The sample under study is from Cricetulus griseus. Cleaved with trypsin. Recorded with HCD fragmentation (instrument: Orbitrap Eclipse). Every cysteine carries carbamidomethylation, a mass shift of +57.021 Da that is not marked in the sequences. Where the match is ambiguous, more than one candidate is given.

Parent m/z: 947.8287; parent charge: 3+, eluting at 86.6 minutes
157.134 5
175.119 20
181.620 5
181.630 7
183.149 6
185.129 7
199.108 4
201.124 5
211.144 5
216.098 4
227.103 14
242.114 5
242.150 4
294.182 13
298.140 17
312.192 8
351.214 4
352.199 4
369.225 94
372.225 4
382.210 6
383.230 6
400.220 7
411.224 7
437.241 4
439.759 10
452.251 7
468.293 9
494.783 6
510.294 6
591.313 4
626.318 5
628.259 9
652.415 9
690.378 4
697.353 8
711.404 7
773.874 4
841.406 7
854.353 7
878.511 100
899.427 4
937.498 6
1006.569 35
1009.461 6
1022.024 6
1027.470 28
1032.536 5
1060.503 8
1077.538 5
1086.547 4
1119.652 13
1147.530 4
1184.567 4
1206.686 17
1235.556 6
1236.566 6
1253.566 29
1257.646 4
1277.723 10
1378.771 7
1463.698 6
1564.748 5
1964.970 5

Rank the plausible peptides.
ALSQPEAGSGEPEPLTASLQPEALVPPR [very high]

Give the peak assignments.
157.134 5 a2
175.119 20 y1
181.620 5 unassigned
181.630 7 unassigned
183.149 6 internal PL-CO
185.129 7 b2
199.108 4 internal PE-CO
201.124 5 internal LS
211.144 5 internal PL
216.098 4 internal SQ
227.103 14 internal PE
242.114 5 unassigned
242.150 4 internal LQ
294.182 13 internal VPP
298.140 17 internal PEA
312.192 8 internal PLT
351.214 4 y3-H2O
352.199 4 y3-NH3
369.225 94 y3
372.225 4 a4
382.210 6 b4-H2O
383.230 6 internal PLTA
400.220 7 b4
411.224 7 internal PEAL
437.241 4 internal PEPL
439.759 10 y8++
452.251 7 unassigned
468.293 9 y4
494.783 6 y9-H2O++
510.294 6 internal PEALV
591.313 4 unassigned
626.318 5 b6
628.259 9 unassigned
652.415 9 y6
690.378 4 unassigned
697.353 8 b7
711.404 7 unassigned
773.874 4 unassigned
841.406 7 b9
854.353 7 unassigned
878.511 100 y8
899.427 4 unassigned
937.498 6 unassigned
1006.569 35 y9
1009.461 6 b11-H2O
1022.024 6 unassigned
1027.470 28 b11
1032.536 5 unassigned
1060.503 8 unassigned
1077.538 5 unassigned
1086.547 4 unassigned
1119.652 13 y10
1147.530 4 unassigned
1184.567 4 unassigned
1206.686 17 y11
1235.556 6 b13-H2O
1236.566 6 b13-H2O iso1
1253.566 29 b13
1257.646 4 unassigned
1277.723 10 y12
1378.771 7 y13
1463.698 6 b15
1564.748 5 b16
1964.970 5 unassigned

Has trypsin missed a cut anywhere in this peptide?
No, none.

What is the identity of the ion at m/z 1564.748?
That's b16 at m/z 1564.748, in other words the first 16 residues (ALSQPEAGSGEPEPLT), charge 1+.